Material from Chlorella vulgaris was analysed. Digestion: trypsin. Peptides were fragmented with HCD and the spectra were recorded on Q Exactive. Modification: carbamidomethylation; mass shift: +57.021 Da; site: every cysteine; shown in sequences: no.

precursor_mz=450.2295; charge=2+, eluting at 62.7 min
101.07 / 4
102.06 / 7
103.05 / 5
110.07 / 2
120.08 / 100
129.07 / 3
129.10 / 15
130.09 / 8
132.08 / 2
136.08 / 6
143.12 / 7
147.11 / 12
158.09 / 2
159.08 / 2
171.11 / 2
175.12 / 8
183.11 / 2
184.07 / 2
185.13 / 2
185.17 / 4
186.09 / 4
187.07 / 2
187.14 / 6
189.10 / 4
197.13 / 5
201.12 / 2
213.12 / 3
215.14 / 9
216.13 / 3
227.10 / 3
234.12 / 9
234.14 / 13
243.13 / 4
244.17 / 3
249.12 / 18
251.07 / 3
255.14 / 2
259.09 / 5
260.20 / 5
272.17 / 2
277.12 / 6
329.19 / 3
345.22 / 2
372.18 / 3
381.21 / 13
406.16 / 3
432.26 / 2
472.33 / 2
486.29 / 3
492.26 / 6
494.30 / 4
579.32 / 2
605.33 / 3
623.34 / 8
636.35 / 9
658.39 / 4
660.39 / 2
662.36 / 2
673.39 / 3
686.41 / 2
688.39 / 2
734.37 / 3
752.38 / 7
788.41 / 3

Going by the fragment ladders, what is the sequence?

Precursor (2+) at m/z 450.2295: neutral mass 898.444 Da.

The y series goes from the C-terminus, and its starting value is water plus a proton (19.018):
y1 147.11: +128.09 = K
y2 234.14: +87.03 = S
y3 381.21: +147.07 = F
y4 494.30: +113.09 = L/I
y5 623.34: +129.04 = E
y6 752.38: +129.04 = E
From the end of the y ladder to the whole peptide (MH+): 147.07 = F

From a start of one proton (1.007), the b ions read from the N-terminal end:
b2 277.12: +276.11 = a gap that fits E + F (order open)
b3 406.16: +129.04 = E

The peptide that matches is FEEIFSK, with a calculated mass of 898.444 Da. These steps cannot tell L from I.

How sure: near certain, 99%
Interpreted peaks: 102.06 = E immonium, 120.08 = F immonium, 129.10 = y1-H2O, 130.09 = y1-NH3, 147.11 = y1, 215.14 = int(EI-CO), 216.13 = y2-H2O, 234.14 = y2, 243.13 = int(EI), 249.12 = a2, 259.09 = int(EE), 277.12 = b2, 372.18 = int(EEI), 381.21 = y3, 406.16 = b3, 494.30 = y4, 605.33 = y5-H2O, 623.34 = y5, 734.37 = y6-H2O, 752.38 = y6